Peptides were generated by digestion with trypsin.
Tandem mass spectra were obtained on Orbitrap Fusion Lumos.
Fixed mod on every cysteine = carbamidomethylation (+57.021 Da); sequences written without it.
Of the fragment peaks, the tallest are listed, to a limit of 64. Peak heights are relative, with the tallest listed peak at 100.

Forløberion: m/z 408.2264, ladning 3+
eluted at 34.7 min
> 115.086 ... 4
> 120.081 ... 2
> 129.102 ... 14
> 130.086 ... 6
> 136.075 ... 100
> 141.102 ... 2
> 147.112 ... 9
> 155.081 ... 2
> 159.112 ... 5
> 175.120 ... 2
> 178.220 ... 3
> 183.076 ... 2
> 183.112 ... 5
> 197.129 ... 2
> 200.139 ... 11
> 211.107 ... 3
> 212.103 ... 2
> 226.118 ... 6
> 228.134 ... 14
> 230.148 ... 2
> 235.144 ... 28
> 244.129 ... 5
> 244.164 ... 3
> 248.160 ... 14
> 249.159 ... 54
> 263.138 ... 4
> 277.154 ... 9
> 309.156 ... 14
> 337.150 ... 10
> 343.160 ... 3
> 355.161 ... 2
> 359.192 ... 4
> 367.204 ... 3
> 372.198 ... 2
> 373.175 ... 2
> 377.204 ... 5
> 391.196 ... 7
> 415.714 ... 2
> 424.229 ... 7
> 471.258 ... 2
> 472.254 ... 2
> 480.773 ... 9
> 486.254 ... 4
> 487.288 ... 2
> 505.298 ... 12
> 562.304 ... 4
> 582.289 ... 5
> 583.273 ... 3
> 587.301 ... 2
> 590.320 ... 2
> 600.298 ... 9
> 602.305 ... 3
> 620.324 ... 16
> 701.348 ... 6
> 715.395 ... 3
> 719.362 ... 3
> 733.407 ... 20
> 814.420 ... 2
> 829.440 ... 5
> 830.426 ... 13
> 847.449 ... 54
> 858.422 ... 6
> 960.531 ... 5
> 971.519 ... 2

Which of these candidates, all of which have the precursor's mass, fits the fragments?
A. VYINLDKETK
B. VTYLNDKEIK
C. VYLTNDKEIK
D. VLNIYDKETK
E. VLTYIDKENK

A. Number of matched b and y ions: 13 for A, 2 for B, 7 for C, 6 for D and 2 for E.

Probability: 99%
Fragment ions: 129.102 y1-H2O | 130.086 y1-NH3 | 136.075 immonium Y | 147.112 y1 | 200.139 internal IN-CO | 228.134 internal IN | 230.148 y2-H2O | 235.144 a2 | 244.129 internal DK | 248.160 y2 | 249.159 internal YI-CO | 263.138 b2 | 277.154 internal YI | 343.160 internal NLD | 359.192 y3-H2O | 367.204 y6^2 | 377.204 y3 | 391.196 internal YIN | 415.714 y7-NH3^2 | 424.229 y7^2 | 471.258 internal NLDK | 472.254 b4-H2O | 480.773 y8^2 | 486.254 internal LDKE | 487.288 y4-H2O | 505.298 y4 | 562.304 y9^2 | 620.324 y5 | 701.348 b6-NH3 | 715.395 y6-H2O | 733.407 y6 | 829.440 b7-NH3 | 830.426 y7-NH3 | 847.449 y7 | 960.531 y8